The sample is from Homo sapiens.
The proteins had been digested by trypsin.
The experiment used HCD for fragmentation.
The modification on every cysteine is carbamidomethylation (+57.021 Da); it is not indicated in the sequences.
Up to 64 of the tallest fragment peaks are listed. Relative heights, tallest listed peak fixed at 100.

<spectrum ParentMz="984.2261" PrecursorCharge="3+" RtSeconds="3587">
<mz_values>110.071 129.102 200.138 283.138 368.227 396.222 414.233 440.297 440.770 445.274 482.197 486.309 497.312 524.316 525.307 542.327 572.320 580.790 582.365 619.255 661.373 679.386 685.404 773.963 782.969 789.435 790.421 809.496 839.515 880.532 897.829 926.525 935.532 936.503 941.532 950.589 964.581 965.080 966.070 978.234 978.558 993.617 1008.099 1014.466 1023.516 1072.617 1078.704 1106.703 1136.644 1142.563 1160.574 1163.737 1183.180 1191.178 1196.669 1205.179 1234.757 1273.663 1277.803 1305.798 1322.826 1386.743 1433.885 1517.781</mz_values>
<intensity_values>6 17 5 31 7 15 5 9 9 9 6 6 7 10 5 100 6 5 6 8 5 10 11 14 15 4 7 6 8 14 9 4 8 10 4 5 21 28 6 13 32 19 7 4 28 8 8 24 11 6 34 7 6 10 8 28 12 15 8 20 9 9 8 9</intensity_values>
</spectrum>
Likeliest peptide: LAVRLGAQALLGAAKMLLHSEQHPGQLK 0.99
PTMs: none
Mass error: -4.5 ppm
Intensity explained: 81%
Taxon: Homo sapiens
Observed mass: 2949.656 Da
Peak assignments: 110.071 is immonium H; 129.102 is y1-H2O; 200.138 is internal AK; 283.138 is internal PGQ; 396.222 is internal PGQL; 440.297 is b4; 440.770 is b9++; 445.274 is y4; 482.197 is internal HSEQ; 486.309 is internal KMLL; 497.312 is b10++; 542.327 is y5; 580.790 is y10++; 582.365 is b12++; 679.386 is y6; 773.963 is b16-H2O++; 782.969 is b16++; 790.421 is y7-NH3; 809.496 is b8; 839.515 is b17++; 880.532 is b9; 964.581 is b19++; 965.080 is b19++ isotope; 978.558 is p-NH3+++; 993.617 is b10; 1008.099 is b20++; 1023.516 is y9; 1072.617 is b21++; 1078.704 is a11; 1106.703 is b11; 1136.644 is b22++; 1142.563 is y10-H2O; 1160.574 is y10; 1196.669 is b23-NH3++; 1205.179 is b23++; 1234.757 is b13; 1273.663 is y11; 1277.803 is a14; 1305.798 is b14; 1386.743 is y12; 1433.885 is b15; 1517.781 is y13